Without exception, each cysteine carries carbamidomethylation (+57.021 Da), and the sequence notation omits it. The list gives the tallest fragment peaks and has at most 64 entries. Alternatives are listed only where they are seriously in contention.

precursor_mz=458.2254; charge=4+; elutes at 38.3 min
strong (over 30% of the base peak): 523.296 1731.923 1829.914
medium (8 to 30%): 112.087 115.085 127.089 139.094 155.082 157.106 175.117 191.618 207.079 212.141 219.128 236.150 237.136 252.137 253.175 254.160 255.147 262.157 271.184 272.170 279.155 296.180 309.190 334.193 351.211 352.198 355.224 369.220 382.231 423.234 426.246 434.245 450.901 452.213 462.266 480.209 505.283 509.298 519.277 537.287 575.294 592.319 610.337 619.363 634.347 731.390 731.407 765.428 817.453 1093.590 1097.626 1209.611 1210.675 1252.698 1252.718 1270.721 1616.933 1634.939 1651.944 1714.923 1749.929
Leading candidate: RPPPPASPTVPLT(ph)PS(ph)R [0.30] or RPPPPAS(ph)PT(ph)VPLTPSR [0.20] or RPPPPAS(ph)PTVPLT(ph)PSR [0.20] or RPPPPASPT(ph)VPLT(ph)PSR [0.10] or another sequence or form [0.20]
Too few site-determining ions to place the modification firmly.
Neutral mass: 1828.872 Da
Assigned peaks (first sequence):
* 112.087 = imm. R-NH3
* 157.106 = y1-H2O
* 175.117 = y1
* 236.150 = b2-H2O
* 237.136 = b2-NH3
* 254.160 = b2
* 334.193 = b3-NH3
* 351.211 = b3
* 352.198 = b7 2+
* 1097.626 = b11
* 1210.675 = b12

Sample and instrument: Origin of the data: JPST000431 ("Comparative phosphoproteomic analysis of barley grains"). Recorded for this sample: organism: Hordeum vulgare; material: seed embryo; extract: phosphopeptide enrichment (HAMMOC). Digestion was done with trypsin. Mass spectrometer used: TripleTOF 5600.